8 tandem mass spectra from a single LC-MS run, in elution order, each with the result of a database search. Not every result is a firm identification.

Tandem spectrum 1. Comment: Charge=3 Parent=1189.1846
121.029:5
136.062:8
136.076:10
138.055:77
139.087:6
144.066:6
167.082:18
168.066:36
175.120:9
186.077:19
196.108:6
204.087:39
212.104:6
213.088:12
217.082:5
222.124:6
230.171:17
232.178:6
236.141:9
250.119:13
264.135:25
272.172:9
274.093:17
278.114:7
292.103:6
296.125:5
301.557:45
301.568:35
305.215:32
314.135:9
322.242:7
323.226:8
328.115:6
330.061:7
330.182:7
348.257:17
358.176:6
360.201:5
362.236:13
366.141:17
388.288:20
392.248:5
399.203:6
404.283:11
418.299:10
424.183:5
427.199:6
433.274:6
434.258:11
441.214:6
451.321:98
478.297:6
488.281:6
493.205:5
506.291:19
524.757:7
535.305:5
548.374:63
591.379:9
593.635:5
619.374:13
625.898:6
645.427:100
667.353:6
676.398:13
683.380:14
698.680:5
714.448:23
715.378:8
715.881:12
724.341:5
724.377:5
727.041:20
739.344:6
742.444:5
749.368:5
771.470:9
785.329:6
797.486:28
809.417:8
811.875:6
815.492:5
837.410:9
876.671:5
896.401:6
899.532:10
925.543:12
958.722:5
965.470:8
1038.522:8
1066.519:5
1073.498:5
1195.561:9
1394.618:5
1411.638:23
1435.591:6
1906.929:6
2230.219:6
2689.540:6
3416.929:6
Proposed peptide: [+304.2071]-GGSLGC[+58.0055]QTETDPDTQS[+79.9663]PPYM[+15.9949]GATS[+79.9663]PPK[+304.2071] isolated at M+1
Match confidence: uncertain
Other possibilities: [+304.2071]-GGSLGC[+58.0055]QTETDPDTQSPPY[+79.9663]M[+15.9949]GATS[+79.9663]PPK[+304.2071] isolated at M+1, outside chance; [+304.2071]-GGSLGC[+58.0055]QTETDPDT[+79.9663]QSPPYM[+15.9949]GATS[+79.9663]PPK[+304.2071] isolated at M+1, outside chance
Same sequence; the site is what is uncertain.
Identified fragments (top candidate): immonium Y 136.08 | internal-TDP-H2O 296.13 | whole tag 305.22 | internal-TDP 314.14 | internal-DPD 328.12 | internal-PPY 358.18 | b1 362.24 | y1 451.32 | a3 478.30 | b3-H2O 488.28 | b3 506.29 | y2 548.37 | a4 591.38 | b4 619.37 | y3 645.43 | b5 676.40 | y4-H3PO4 714.45 | y11-H3PO4++ 724.38 | a6 809.42 | y5-H3PO4 815.49 | b6 837.41 | b7 965.47 | a8 1038.52 | b8 1066.52 | b9 1195.56 | b11-NH3 1394.62 | b11 1411.64

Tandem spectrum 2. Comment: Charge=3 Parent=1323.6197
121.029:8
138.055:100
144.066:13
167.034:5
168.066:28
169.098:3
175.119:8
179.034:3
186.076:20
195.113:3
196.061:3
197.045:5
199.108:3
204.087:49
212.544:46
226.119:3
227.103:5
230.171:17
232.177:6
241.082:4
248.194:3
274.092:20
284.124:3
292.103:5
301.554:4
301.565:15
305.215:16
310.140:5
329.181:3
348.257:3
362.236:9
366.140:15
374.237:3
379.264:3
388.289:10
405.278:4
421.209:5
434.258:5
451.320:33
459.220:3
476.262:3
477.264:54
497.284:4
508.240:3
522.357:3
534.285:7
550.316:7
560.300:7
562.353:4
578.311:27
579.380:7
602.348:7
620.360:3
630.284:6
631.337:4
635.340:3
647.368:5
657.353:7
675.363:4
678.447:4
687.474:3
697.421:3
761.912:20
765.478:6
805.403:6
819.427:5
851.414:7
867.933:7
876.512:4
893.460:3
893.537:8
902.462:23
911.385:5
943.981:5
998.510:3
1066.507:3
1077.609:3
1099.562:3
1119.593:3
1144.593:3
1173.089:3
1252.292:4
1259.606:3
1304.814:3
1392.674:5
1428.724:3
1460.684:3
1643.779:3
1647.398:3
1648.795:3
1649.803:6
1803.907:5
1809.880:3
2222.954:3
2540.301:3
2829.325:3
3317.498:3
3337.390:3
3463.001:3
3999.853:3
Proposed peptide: [+304.2071]-GDTPPPETITDTNLET[+79.9663]PS[+79.9663]DTERQDQSVQK[+304.2071] isolated at M+1
Match confidence: uncertain
Other possibilities: [+304.2071]-GDTPPPETITDT[+79.9663]NLETPS[+79.9663]DTERQDQSVQK[+304.2071] isolated at M+1, outside chance; [+304.2071]-GDTPPPETIT[+79.9663]DTNLETPS[+79.9663]DTERQDQSVQK[+304.2071] isolated at M+1, outside chance
Same sequence; the site is what is uncertain.
Identified fragments (top candidate): whole tag 305.22 | internal-TNL 329.18 | b1 362.24 | y4-H2O++ 374.24 | internal-PPPE 421.21 | y1 451.32 | b2 477.26 | a3 550.32 | b3-H2O 560.30 | y2-NH3 562.35 | b3 578.31 | y2 579.38 | internal-PPPETI 635.34 | a4 647.37 | b4-H2O 657.35 | b4 675.36 | y3 678.45 | y10++ 761.91 | y4 765.48 | y11++ 819.43 | y5-NH3 876.51 | y5 893.54 | y13-H3PO4++ 902.46 | b7 998.51 | b8 1099.56 | y7-NH3 1119.59 | b11 1428.72 | y13-H3PO4 1803.91

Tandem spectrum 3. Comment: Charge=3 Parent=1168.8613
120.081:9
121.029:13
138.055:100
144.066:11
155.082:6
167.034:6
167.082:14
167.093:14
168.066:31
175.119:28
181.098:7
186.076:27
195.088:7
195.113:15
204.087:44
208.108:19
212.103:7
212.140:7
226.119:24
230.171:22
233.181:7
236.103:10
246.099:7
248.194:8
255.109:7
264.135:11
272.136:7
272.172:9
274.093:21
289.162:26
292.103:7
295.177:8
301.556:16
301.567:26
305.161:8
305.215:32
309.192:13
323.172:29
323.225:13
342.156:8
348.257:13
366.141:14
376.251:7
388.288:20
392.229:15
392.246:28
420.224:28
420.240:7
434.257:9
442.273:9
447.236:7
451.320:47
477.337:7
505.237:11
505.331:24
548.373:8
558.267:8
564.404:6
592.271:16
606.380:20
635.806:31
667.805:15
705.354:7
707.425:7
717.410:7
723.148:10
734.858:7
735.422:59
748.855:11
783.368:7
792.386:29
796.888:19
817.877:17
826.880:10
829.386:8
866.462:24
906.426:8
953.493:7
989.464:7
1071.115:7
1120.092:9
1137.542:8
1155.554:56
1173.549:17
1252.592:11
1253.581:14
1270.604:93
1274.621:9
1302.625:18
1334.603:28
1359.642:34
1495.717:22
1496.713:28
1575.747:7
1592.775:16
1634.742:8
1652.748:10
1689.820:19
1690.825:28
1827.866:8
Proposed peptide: [+304.2071]-SLTEMSSDFGHS[+79.9663]SPPPQPPSM[+15.9949]NSLSSENR isolated at M+1
Match confidence: uncertain
Other possibilities: [+304.2071]-SLTEMSSDFGHSS[+79.9663]PPPQPPSM[+15.9949]NSLSSENR isolated at M+1, uncertain
Same sequence; the site is what is uncertain.
Identified fragments (top candidate): immonium F 120.08 | y1 175.12 | y2-NH3 272.14 | y2 289.16 | whole tag 305.22 | internal-PPQ 323.17 | internal-FGH 342.16 | b1 392.25 | internal-PPPQ 420.22 | a2 477.34 | y4 505.24 | b2 505.33 | y5 592.27 | b3 606.38 | y12-CH4SO++ 635.81 | y12++ 667.81 | y6 705.35 | a4 707.43 | b4-H2O 717.41 | b4 735.42 | b11++ 748.86 | b12-H3PO4++ 783.37 | y7 792.39 | b13-H3PO4++ 826.88 | b5 866.46 | y8 906.43 | b6 953.49 | y9-CH4SO 989.46 | b8-H2O 1137.54 | b8 1155.55 | y11-CH4SO 1173.55 | y12-CH4SO 1270.60 | a9 1274.62 | b9 1302.63 | y12 1334.60 | b10 1359.64 | y14-CH4SO 1495.72 | b11 1496.71 | y15-CH4SO 1592.78 | b13-H3PO4 1652.75 | y16-CH4SO 1689.82 | y16-CH4SO isotope 1690.83

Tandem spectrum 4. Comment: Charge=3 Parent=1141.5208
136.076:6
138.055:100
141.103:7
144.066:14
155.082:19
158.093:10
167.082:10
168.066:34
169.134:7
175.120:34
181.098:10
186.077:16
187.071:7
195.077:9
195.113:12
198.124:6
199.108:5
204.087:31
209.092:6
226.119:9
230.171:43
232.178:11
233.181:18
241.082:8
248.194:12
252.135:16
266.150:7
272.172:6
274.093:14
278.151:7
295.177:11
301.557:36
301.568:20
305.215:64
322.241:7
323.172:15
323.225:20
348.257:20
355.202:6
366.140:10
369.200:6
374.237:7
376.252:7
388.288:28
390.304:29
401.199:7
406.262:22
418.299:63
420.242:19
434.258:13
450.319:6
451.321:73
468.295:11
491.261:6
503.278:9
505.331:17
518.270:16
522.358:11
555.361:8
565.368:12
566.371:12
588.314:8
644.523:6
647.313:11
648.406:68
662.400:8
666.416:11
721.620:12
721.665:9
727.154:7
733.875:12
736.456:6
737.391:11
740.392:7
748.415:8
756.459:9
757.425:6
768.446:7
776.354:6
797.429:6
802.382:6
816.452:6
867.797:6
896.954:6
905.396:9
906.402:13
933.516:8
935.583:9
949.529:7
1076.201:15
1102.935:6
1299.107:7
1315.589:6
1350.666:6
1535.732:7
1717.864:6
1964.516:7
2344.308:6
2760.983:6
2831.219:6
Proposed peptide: [+304.2071]-LFT[+79.9663]PTNS[+79.9663]QVEEEDK[+304.2071]EEEENATGR isolated at M+2
Match confidence: uncertain
Other possibilities: [+304.2071]-LFTPT[+79.9663]NS[+79.9663]QVEEEDK[+304.2071]EEEENATGR isolated at M+2, outside chance; [+304.2071]-LFT[+79.9663]PT[+79.9663]NSQVEEEDK[+304.2071]EEEENATGR isolated at M+2, outside chance
Same sequence; the site is what is uncertain.
Identified fragments (top candidate): y1-NH3 158.09 | y1 175.12 | whole tag 305.22 | a1 390.30 | b1 418.30 | y5 518.27 | b2 565.37 | b2 isotope 566.37 | y6 647.31 | b3-H3PO4 648.41 | y10++ 733.88 | y7 776.35 | y8 905.40 | y8 isotope 906.40

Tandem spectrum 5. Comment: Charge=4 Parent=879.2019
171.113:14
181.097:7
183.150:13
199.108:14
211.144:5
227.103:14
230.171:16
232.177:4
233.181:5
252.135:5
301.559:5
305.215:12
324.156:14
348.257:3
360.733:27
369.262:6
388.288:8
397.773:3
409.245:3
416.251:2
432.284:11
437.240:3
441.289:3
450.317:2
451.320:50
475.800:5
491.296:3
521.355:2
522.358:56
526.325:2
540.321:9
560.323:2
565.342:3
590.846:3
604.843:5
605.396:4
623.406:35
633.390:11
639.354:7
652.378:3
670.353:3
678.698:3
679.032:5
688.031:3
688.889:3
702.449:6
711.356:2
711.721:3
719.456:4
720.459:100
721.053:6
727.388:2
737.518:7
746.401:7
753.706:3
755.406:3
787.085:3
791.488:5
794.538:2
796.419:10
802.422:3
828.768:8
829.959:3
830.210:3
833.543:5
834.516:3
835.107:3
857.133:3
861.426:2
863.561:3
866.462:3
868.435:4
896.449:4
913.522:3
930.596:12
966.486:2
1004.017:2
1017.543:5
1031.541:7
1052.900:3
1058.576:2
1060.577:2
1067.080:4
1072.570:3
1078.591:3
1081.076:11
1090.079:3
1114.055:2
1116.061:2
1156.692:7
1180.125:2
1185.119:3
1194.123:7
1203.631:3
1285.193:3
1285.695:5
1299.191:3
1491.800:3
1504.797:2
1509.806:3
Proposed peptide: [+304.2071]-K[+304.2071]GS[+79.9663]SEES[+79.9663]VDEDRGLVPEPLPTAK[+304.2071] isolated at M+1
Match confidence: favoured
Other possibilities: [+304.2071]-K[+304.2071]GSS[+79.9663]EES[+79.9663]VDEDRGLVPEPLPTAK[+304.2071] isolated at M+1, outside chance
Same sequence; the site is what is uncertain.
Identified fragments (top candidate): internal-GL 171.11 | internal-PT-H2O 181.10 | internal-PL-CO 183.15 | internal-PT 199.11 | internal-PL 211.14 | internal-PE 227.10 | whole tag 305.22 | internal-PEP 324.16 | y4++ 360.73 | b1++ 369.26 | b2++ 397.77 | internal-PLPT 409.25 | b3-H3PO4++ 432.28 | internal-PEPL 437.24 | y1 451.32 | b4-H3PO4++ 475.80 | y2 522.36 | b5-H3PO4++ 540.32 | b6-H3PO4++ 604.84 | y3-H2O 605.40 | y3 623.41 | y4-H2O 702.45 | y4 720.46 | b1 737.52 | y12++ 791.49 | b2 794.54 | y5 833.54 | b3-H3PO4 863.56 | y14++ 913.52 | y6 930.60 | b4-NH3 1031.54 | y8 1156.69

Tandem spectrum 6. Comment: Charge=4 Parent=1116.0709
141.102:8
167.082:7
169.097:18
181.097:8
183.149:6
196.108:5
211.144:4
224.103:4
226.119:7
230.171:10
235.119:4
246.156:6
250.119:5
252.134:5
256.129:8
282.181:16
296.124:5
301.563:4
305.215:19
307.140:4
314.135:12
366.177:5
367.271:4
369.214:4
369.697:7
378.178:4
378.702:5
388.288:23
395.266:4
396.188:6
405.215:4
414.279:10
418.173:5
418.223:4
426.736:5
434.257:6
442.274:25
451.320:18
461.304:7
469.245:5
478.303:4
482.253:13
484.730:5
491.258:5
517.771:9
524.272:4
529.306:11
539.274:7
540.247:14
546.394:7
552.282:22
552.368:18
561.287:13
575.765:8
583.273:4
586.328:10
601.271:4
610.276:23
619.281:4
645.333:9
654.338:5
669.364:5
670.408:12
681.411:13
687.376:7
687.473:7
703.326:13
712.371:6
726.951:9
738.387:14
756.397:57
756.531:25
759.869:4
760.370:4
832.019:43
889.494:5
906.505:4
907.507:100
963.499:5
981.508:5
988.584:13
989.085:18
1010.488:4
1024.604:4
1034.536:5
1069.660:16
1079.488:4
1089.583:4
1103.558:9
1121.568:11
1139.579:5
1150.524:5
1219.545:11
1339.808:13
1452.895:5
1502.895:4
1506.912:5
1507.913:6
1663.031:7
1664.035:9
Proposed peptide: [+304.2071]-HSGTS[+79.9663]PQASPALLTEEGS[+79.9663]PTAPTDPILK[+304.2071]PEETK[+304.2071] isolated at M+2
Match confidence: favoured
Other possibilities: [+304.2071]-HSGTS[+79.9663]PQASPALLT[+79.9663]EEGSPTAPTDPILK[+304.2071]PEETK[+304.2071] isolated at M+2, outside chance; [+304.2071]-HSGTS[+79.9663]PQASPALLTEEGSPT[+79.9663]APTDPILK[+304.2071]PEETK[+304.2071] isolated at M+2, outside chance
Same sequence; the site is what is uncertain.
Identified fragments (top candidate): internal-PA-CO 141.10 | internal-PA 169.10 | internal-PI-CO 183.15 | internal-PI 211.14 | internal-PQ 226.12 | internal-ASP 256.13 | internal-PAL 282.18 | internal-PTD-H2O 296.12 | whole tag 305.22 | internal-PTD 314.14 | internal-SPAL 369.21 | b5-H3PO4++ 378.70 | internal-PALL 395.27 | a1 414.28 | b1 442.27 | y1 451.32 | b7-H3PO4++ 491.26 | internal-PTDPI 524.27 | b2 529.31 | b7++ 540.25 | internal-LK[+304.2071] 546.39 | internal-PQASPA 552.28 | y2 552.37 | b8++ 575.77 | internal-PTAPTD 583.27 | b3 586.33 | b9-H2O++ 610.28 | b9++ 619.28 | b11-H3PO4++ 654.34 | b4-H2O 669.36 | y6++ 670.41 | y3 681.41 | b4 687.38 | b11++ 703.33 | y7++ 726.95 | b5-H3PO4 756.40 | internal-PILK[+304.2071] 756.53 | b12++ 759.87 | b12++ isotope 760.37 | y9++ 832.02 | y5-H2O 889.49 | y5 907.51 | b7-H3PO4 981.51 | y12++ 988.58 | y12++ isotope 989.09 | b7 1079.49 | b9-H3PO4 1139.58 | b8 1150.52 | b9-H2O 1219.55 | y6 1339.81 | y7 1452.90 | y9 1663.03 | y9 isotope 1664.04

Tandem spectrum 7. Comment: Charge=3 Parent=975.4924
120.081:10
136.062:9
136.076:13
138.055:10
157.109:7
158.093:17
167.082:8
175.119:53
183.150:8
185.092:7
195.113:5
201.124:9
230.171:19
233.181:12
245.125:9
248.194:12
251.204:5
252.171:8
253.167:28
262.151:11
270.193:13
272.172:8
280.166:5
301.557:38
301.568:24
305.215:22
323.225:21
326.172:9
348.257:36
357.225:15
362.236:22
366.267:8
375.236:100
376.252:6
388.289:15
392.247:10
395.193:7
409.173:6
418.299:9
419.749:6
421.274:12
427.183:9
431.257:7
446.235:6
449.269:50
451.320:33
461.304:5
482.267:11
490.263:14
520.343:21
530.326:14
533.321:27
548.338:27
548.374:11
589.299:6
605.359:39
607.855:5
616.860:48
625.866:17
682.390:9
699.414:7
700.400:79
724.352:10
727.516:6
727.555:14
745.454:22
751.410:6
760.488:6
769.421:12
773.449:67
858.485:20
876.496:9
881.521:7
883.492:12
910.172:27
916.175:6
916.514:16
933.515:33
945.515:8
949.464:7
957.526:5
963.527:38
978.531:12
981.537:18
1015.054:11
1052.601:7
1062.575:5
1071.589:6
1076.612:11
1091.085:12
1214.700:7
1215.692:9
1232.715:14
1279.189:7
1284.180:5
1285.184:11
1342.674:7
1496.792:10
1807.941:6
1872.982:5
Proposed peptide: [+304.2071]-GSVGPAPSLS[+79.9663]ELDLRPPS[+79.9663]PIN[+0.9840]LSR
Match confidence: probable
Other possibilities: none
Theoretical neutral mass: 2923.4418 Da
Order not fixed by the main ion series: P5-A6, P7-S8, L9-S18, P19-I20
Identified fragments: y1-H2O 157.11 | y1-NH3 158.09 | internal-PS-H2O 167.08 | y1 175.12 | internal-PS 185.09 | internal-PP 195.11 | internal-SL 201.12 | y2-NH3 245.13 | y2 262.15 | internal-LR 270.19 | whole tag 305.22 | internal-PIN[+0.9840] 326.17 | y3-H2O 357.23 | b1 362.24 | y3 375.24 | a2 421.27 | b2-H2O 431.26 | b2 449.27 | y9-H3PO4++ 482.27 | y4 490.26 | a3 520.34 | b3-H2O 530.33 | b3 548.34 | b4 605.36 | y11-H3PO4++ 616.86 | y6-H2O 682.39 | y6 700.40 | a6 745.45 | y7-H3PO4 769.42 | b6 773.45 | b15-H3PO4++ 883.49 | b8 957.53 | y9-H3PO4 963.53 | b9-H2O 1052.60 | y11-H3PO4 1232.72 | b13-H3PO4 1496.79

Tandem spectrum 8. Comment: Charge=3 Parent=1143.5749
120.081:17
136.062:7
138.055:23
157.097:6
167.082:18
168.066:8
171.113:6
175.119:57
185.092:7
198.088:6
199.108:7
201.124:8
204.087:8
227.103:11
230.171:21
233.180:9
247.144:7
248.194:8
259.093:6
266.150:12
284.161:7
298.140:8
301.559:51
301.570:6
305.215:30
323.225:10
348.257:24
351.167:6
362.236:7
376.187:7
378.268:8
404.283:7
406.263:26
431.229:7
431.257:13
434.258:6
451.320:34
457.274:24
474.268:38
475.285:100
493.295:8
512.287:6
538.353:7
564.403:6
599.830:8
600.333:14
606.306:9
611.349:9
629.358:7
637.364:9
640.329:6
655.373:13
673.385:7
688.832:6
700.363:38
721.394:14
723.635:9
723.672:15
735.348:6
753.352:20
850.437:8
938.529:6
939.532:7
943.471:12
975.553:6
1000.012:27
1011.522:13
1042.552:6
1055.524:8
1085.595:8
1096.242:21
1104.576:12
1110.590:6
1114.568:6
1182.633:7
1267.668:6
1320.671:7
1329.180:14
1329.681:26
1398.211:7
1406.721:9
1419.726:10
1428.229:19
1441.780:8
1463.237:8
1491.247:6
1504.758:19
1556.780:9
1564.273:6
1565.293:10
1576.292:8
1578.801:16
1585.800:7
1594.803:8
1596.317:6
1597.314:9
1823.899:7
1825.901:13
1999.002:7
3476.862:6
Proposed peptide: [+304.2071]-TS[+79.9663]PTPSVFVELGEEELEAVTARPEAVER isolated at M+2
Match confidence: uncertain
Other possibilities: [+304.2071]-TSPT[+79.9663]PSVFVELGEEELEAVTARPEAVER isolated at M+2, outside chance
Same sequence; the site is what is uncertain.
Identified fragments (top candidate): immonium F 120.08 | y1 175.12 | internal-PSV-H2O 266.15 | internal-PSV 284.16 | internal-PEA 298.14 | whole tag 305.22 | internal-FVE 376.19 | a1 378.27 | b1 406.26 | internal-PSVF 431.23 | y4 474.27 | b2-H3PO4 475.29 | y11++ 599.83 | y11++ isotope 600.33 | b4-H3PO4 673.39 | y6 700.36 | b4-H2O 753.35 | y9-NH3 1011.52 | y19-NH3++ 1055.52 | y10-NH3 1110.59 | b24-H3PO4++ 1428.23

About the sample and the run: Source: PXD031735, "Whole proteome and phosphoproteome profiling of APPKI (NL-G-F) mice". The sample was taken from Mus musculus. Sample details: material: brain. The proteins had been digested by trypsin. These are HCD spectra acquired on Q Exactive HF.